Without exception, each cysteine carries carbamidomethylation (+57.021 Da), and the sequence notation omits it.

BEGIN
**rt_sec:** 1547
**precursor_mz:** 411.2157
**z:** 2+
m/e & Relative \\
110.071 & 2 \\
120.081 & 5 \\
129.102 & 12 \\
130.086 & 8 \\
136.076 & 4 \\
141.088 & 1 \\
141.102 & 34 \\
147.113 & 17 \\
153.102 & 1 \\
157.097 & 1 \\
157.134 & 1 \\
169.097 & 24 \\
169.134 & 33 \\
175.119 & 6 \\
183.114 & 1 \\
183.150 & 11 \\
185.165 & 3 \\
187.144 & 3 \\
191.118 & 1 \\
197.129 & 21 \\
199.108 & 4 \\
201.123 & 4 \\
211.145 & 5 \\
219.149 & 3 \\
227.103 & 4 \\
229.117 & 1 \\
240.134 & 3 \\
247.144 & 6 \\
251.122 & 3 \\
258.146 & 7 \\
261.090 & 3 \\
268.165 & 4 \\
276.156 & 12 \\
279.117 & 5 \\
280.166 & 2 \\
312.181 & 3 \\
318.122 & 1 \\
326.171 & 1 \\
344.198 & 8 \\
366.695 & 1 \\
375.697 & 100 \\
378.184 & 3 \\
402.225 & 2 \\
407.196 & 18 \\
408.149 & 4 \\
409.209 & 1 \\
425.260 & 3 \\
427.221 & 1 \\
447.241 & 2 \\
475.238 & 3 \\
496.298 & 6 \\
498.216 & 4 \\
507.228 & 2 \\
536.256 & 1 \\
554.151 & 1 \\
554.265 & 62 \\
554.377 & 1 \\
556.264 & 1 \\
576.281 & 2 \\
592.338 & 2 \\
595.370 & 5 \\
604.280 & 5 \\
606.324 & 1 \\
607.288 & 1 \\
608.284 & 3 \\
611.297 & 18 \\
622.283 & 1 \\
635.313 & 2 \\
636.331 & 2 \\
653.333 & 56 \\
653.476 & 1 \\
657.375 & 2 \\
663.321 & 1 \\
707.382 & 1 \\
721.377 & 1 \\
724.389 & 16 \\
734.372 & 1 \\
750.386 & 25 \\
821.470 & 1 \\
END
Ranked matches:
1) APVFMEK: 99%
Molecular formula: C38H60N8O10S
Calculated monoisotopic mass: 820.4153 Da
Precursor mass error: +1.9 ppm
Intensity explained: 76%
Backbone bonds with an ion: 6 of 6
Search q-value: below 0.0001
Marked peaks:
y1+: 147.113
y2+: 276.156
y3+: 407.196
y4+: 554.265
y5+: 653.333
y6+: 750.386
y6++: 375.697
b2+: 169.097
b3+: 268.165
y1-H2O+: 129.102
y1-NH3+: 130.086
y2-H2O+: 258.146
y4-H2O+: 536.256
y6-H2O++: 366.695
a2+: 141.102
int. PV-CO: 169.134
int. PV: 197.129
int. VF-CO: 219.149
int. VF: 247.144
int. FM-CO: 251.122
int. ME: 261.090
int. FM: 279.117
int. PVF: 344.198
int. VFM: 378.184
int. PVFM: 475.238
int. VFME: 507.228
int. PVFME: 604.280
F immonium: 120.081

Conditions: Species: Mus musculus. Recorded for this sample: material: primary myoblasts; genotype: floxed control (Tnf flox); time: 2 days differentiation; extract: nuclear protein fraction. Digestion was done with trypsin. Setup: Orbitrap Exploris 480, HCD.